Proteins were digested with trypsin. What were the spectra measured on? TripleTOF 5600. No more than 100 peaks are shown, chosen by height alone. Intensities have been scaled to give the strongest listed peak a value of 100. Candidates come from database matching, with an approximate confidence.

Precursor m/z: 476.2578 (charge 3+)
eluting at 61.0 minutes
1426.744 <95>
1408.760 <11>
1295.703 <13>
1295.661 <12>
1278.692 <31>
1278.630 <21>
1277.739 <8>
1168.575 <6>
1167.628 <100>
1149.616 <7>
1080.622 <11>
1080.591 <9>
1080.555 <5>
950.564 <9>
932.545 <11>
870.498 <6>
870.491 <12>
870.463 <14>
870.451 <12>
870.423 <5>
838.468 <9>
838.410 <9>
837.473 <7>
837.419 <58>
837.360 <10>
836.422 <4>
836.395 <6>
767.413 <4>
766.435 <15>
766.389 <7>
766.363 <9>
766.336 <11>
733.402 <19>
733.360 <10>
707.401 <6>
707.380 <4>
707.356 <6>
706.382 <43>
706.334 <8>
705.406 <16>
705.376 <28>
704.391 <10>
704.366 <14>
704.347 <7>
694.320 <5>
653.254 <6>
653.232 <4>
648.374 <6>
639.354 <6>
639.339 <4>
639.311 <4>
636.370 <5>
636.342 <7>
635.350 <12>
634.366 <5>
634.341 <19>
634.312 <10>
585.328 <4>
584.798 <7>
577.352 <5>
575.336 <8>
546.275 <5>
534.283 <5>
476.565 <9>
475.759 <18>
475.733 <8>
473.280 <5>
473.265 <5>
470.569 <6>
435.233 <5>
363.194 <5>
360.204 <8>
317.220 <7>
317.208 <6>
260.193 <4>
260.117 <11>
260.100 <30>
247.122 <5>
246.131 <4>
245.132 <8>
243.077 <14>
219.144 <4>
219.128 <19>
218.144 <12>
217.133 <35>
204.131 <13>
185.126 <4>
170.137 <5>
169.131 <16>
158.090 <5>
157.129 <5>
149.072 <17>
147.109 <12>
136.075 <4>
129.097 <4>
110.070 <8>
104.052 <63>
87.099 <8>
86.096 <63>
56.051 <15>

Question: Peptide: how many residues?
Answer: The peptide has 13 residues.

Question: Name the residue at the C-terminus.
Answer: K = lysine.

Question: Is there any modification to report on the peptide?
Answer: Negative.

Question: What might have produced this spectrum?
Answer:
1. MQSPIHVTSEIGK 99%

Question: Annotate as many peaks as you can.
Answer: 86.096 immonium L/I; 87.099 immonium L/I+i; 104.052 immonium M; 110.070 immonium H; 147.109 y1; 204.131 y2; 243.077 b2-NH3; 260.100 b2; 317.220 y3; 435.233 internal SPIH; 470.569 prec-NH3(3+); 575.336 y11-H2O(2+); 634.341 y6; 635.350 internal PIHVTS; 639.339 y12-H2O(2+); 648.374 y12(2+); 694.320 b6; 733.402 y7; 870.463 y8; 1080.591 y10; 1149.616 y11-H2O; 1167.628 y11; 1278.692 y12-NH3; 1295.703 y12

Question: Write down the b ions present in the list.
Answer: b2 and b6.

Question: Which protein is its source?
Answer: Arginine deiminase (arcA, A5VIN9, Limosilactobacillus reuteri), residues 1 to 13.

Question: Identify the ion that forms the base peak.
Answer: The peak at m/z 1167.628 comes from y11, that is, the last 11 residues (SPIHVTSEIGK), charge 1+.